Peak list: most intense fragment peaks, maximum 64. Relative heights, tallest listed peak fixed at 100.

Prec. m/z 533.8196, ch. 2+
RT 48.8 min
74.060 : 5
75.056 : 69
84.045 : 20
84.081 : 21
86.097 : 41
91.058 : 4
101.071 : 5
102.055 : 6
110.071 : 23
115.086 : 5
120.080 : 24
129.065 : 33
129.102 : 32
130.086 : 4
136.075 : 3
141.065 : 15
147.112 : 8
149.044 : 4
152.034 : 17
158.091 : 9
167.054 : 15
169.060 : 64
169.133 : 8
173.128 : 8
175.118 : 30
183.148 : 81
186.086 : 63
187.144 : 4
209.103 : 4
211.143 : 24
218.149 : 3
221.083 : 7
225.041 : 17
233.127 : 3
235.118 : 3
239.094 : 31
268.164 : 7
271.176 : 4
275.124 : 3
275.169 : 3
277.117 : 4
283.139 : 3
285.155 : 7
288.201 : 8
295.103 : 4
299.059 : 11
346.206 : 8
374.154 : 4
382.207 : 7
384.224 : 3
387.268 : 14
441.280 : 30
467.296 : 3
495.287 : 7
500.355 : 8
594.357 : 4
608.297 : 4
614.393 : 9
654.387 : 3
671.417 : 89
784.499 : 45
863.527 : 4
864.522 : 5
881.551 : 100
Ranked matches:
* GQPLGNIVLR: high
PTMs: none
Molecular formula: C47H83N15O13
Calculated monoisotopic mass: 1065.6295 Da
Explained intensity: 62%
Cleavages seen: 8 of 9
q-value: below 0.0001
Protein: Peptidyl-prolyl cis-trans isomerase (ppiB, A0A0K2GAE0)
Location: 18-27
Observed mass: 1065.625 Da
Order not fixed by the main ion series: G1-Q2
Fragment ions:
- 84.045: imm Q-NH3
- 86.097: imm L/I
- 101.071: imm Q
- 158.091: a2+
- 169.060: b2-NH3+
- 175.118: y1+
- 183.148: internal-PL-CO
- 186.086: b2+
- 211.143: internal-PL
- 268.164: internal-PLG
- 271.176: y2-NH3+
- 283.139: b3+
- 285.155: internal-LGN
- 288.201: y2+
- 382.207: internal-PLGN
- 384.224: internal-GNIV
- 387.268: y3+
- 441.280: y8++
- 495.287: internal-PLGNI
- 500.355: y4+
- 594.357: internal-PLGNIV
- 614.393: y5+
- 654.387: y6-NH3+
- 671.417: y6+
- 784.499: y7+
- 864.522: y8-NH3+
- 881.551: y8+

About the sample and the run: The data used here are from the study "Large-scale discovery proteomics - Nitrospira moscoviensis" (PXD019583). Material from Nitrospira moscoviensis was analysed. Experimental condition: run type: fraction series; strain: M-1; genome: NZ_CP011801.1; material: cells; medium: NOB mineral salts medium with nitrite; setting: membrane bioreactor, steady state; extract: soluble protein fraction, high pH reversed-phase fractionated; fraction: high pH fraction 6. Enzymatic digestion was performed using trypsin. Recorded on Q Exactive.